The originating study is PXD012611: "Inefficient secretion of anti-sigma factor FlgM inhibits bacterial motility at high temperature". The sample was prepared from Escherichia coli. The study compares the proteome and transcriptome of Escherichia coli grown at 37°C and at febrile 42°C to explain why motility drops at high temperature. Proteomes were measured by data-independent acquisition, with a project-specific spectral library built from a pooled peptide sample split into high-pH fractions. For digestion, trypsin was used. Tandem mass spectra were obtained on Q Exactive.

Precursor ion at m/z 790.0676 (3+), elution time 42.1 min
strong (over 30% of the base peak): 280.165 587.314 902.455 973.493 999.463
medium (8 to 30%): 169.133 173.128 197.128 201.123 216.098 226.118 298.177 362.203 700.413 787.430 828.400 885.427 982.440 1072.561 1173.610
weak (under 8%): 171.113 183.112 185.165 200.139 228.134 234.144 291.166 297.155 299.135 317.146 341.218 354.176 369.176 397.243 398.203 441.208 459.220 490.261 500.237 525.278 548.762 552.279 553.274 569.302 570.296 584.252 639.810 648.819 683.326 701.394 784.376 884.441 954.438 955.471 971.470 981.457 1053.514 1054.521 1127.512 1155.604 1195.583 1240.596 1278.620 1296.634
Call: SQTVHFQGNPVTVANSIPQAGSK selected as M+1 (0.90)
Mods: none | Elemental formula: C102H163N31O34 | Monoisotopic mass: 2366.1979 Da
Assigned peaks: internal PV-CO at 169.133; internal VA at 171.113; internal TV-CO at 173.128; internal TV-H2O at 183.112; internal PV at 197.128; internal TV at 201.123; b(2) at 216.098; internal PQ at 226.118; y(2) at 234.144; internal PVT-H2O at 280.165; y(3) at 291.166; internal PQA at 297.155; internal PVT at 298.177; b(3)-H2O at 299.135; b(3) at 317.146; internal PQAG at 354.176; y(4) at 362.203; internal PVTV at 397.243; b(4)-H2O at 398.203; internal PQAGS at 441.208; y(5) at 490.261; b(9) 2+ at 500.237; a(5) at 525.278; b(10) 2+ at 548.762; b(5) at 553.274; y(6)-H2O at 569.302; y(6) at 587.314; b(12)-H2O 2+ at 639.810; b(12) 2+ at 648.819; y(8) at 787.430; b(7) at 828.400; y(9)-NH3 at 884.441; b(8) at 885.427; a(9) at 971.470; b(9)-H2O at 981.457; b(9)-NH3 at 982.440; b(9) at 999.463; y(12)-NH3 at 1155.604; b(11) at 1195.583; b(12)-H2O at 1278.620; b(12) at 1296.634